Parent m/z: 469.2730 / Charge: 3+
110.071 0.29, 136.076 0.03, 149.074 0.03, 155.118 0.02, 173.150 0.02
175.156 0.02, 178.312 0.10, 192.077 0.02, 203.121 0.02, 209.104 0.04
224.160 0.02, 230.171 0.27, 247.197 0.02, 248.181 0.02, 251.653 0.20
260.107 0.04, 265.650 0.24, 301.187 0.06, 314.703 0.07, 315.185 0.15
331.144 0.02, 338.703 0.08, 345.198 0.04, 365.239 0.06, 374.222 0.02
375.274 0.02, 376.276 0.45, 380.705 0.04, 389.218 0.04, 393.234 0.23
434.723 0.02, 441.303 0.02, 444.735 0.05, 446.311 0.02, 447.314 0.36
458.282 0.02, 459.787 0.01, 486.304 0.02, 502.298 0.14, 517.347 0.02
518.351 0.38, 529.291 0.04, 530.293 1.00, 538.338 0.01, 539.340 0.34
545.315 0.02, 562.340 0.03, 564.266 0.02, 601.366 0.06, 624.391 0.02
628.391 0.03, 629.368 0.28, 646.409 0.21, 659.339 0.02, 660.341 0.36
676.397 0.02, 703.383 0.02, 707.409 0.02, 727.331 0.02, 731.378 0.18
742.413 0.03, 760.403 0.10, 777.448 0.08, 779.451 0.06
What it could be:
- (tmt)-YHVMQAAK(tmt)	very strong
Chemical formula: C58[13C]8H106N14[15N]2O15S; Theoretical neutral mass: 1404.7953 Da; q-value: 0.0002; Neutral mass: 1404.797 Da; Order not fixed by the main ion series: none
Identified fragments:
imm. H	110.071
imm. Y	136.076
y2++	224.160
tag ion	230.171
internal MQ	260.107
b2++	265.650
b3++	315.185
internal MQA	331.144
a1+	365.239
y1+	376.276
b4++	380.705
b1+	393.234
b5++	444.735
y2+	447.314
a2+	502.298
y3+	518.351
b2+	530.293
a3+	601.366
b3+	629.368
y4+	646.409
b4+	760.403
y5+	777.448
Probably co-isolated: (tmt)-DISDAHYK(tmt)/3 at m/z 469.59, with b2+ 458.282, y2+ 539.340, b3+ 545.315, b4+ 660.341, y3+ 676.397, b5+ 731.378

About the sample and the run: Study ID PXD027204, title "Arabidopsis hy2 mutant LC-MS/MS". Sample: Arabidopsis thaliana. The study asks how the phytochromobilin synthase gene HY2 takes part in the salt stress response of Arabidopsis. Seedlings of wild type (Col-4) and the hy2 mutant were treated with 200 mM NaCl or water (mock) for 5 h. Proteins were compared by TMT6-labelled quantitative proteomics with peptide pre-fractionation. The sample: strain: Col-4; material: seedlings; genotype: wild type; medium: half-strength Murashige and Skoog, 1% sucrose, agar; fraction: 5. The digestion used trypsin. Precursors were fragmented using HCD; instrument: Orbitrap Fusion Lumos.